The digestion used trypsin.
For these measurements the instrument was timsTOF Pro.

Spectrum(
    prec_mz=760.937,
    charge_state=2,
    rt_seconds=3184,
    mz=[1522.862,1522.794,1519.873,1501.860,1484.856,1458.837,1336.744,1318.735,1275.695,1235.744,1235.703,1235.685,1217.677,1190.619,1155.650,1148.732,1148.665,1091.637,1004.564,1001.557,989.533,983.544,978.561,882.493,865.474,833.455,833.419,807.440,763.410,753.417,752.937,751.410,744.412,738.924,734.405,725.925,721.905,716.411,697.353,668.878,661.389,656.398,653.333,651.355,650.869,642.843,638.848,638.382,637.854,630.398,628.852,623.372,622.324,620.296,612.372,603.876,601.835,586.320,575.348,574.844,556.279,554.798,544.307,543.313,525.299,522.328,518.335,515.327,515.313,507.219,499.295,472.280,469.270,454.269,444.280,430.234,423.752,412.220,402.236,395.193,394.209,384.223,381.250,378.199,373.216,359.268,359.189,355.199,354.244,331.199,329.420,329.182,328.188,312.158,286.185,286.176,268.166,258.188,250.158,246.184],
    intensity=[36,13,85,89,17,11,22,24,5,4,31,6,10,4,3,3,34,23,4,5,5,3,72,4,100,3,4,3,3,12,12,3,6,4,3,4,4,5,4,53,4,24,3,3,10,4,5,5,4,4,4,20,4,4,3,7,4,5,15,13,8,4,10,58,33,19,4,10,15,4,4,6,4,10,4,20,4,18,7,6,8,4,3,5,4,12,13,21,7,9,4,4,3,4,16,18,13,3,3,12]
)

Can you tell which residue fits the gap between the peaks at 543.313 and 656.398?
A difference of 113.085 is observed; it matches leucine or isoleucine (L/I), residue mass 113.084.

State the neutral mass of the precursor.
First m/z − 1.00728, then × 2: 1519.859 Da.

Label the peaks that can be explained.
y2 +VK	246.184
y3 +L	359.268
y4 +Y	522.328
y5 +T	623.372
y7 +NQ	865.474
y8 +I	978.561
y9 +L	1091.637
y10 +G	1148.665
y10++	574.844
y11 +S	1235.703
y12 +T	1336.744
y12++	668.878
b3 +ALT	286.176
b5 +SG	430.234
b6 +L	543.313
b7 +I	656.398
b12	1275.695
y6-NH3	734.405
y11-H2O	1217.677
y12-H2O	1318.735
y13-H2O++	716.411
b3-H2O	268.166
b4-H2O	355.199
b5-H2O	412.220
b6-H2O	525.299
b7-H2O	638.382
b8-NH3	753.417
a5	402.236
int NQTY	507.219
y10++ isotope	575.348

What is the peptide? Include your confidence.
ALTSGLINQTYLVK (almost certain)

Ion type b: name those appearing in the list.
b3, b5, b6, b7 and b12.